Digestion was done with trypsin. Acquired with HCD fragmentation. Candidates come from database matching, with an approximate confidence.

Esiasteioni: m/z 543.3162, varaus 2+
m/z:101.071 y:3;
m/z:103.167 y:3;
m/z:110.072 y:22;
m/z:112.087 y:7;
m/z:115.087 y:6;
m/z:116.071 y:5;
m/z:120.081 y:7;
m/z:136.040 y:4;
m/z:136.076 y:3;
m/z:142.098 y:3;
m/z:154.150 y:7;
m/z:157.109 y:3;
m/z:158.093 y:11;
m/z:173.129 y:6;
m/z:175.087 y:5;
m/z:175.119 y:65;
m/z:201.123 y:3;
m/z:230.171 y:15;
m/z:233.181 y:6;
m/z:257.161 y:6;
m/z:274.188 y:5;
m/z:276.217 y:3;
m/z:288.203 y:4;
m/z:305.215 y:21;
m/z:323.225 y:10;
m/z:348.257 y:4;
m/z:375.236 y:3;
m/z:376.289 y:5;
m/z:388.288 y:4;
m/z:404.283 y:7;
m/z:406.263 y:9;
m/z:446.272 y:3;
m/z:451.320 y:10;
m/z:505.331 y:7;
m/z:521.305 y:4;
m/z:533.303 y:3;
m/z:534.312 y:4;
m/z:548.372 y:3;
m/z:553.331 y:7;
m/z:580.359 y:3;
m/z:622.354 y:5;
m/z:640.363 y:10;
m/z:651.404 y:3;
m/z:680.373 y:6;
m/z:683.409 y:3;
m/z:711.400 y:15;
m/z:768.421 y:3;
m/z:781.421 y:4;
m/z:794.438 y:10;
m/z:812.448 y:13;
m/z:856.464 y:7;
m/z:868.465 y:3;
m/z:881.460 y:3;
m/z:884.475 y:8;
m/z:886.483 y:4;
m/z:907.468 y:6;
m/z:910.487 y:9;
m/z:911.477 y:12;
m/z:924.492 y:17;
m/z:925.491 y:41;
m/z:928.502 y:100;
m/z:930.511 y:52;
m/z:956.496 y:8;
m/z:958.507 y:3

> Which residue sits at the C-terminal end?
Arginine [R].

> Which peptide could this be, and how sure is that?
(+304.21)-TFSATVR (almost certain, 99%)

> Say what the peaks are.
112.087 Imm-R-NH3
120.081 Imm-F
157.109 y1-H2O
158.093 y1-NH3
175.119 y1
257.161 y2-NH3
274.188 y2
305.215 cleaved tag
375.236 y3
406.263 b1
446.272 y4
533.303 y5
534.312 precursor-H2O^2+
553.331 b2
622.354 b3-H2O
640.363 b3
680.373 y6
683.409 a4
711.400 b4
794.438 b5-H2O
812.448 b5

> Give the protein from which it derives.
Calcium-regulated heat-stable protein 1 (CARHSP1, Q9Y2V2, Homo sapiens), residues 50 to 56.

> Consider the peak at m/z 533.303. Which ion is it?
Ion y5 is the peak at m/z 533.303: the last 5 residues (SATVR), charge 1+.

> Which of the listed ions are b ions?
b1, b2, b3, b4 and b5.